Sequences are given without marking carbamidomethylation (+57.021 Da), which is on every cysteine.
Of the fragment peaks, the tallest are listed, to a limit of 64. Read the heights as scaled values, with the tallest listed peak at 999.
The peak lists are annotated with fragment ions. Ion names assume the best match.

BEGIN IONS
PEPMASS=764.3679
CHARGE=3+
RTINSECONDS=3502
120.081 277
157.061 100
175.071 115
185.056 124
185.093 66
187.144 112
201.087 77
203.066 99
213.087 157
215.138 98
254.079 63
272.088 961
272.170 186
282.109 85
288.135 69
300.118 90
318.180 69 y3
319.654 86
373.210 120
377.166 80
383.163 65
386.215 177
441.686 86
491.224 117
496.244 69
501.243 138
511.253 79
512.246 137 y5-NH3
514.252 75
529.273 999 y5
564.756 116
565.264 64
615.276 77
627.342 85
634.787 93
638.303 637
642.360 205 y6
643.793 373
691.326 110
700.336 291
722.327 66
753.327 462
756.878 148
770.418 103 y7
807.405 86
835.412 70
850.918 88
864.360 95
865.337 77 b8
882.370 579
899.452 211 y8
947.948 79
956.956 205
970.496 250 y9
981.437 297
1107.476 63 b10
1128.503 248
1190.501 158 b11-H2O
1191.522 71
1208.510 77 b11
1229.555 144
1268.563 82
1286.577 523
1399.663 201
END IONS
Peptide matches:
#1 GESTNM[Oxidation]QTLETIAEQIPNNGK	90%
PTMs: oxidation on M6
Chemical formula: C93H155N27O38S
Calculated mass: 2290.0747 Da
Precursor mass error: +3.1 ppm
Explained intensity: 21%
Protein match: DNA, SC003 (AO090003000982, Q2UK24)
Taxon: Aspergillus oryzae
Neutral mass: 2290.082 Da
Residues whose order the peaks leave open: G1-T8, L9-E10, P17-N18, N19-K21

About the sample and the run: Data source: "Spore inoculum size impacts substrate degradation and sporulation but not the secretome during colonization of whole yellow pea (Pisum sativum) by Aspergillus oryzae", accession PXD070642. Species in the dataset: Lathyrus oleraceus and Aspergillus oryzae RIB40. The study asks how spore inoculum size affects solid-state fermentation of whole yellow pea by Aspergillus oryzae, grown for 7 days. Aqueous extracts of colonized peas from different inoculum sizes were compared by secretome proteomics, alongside enzyme assays, colonization, biomass loss and sporulation. Digestion was done with trypsin. Which instrument? Orbitrap Exploris 480.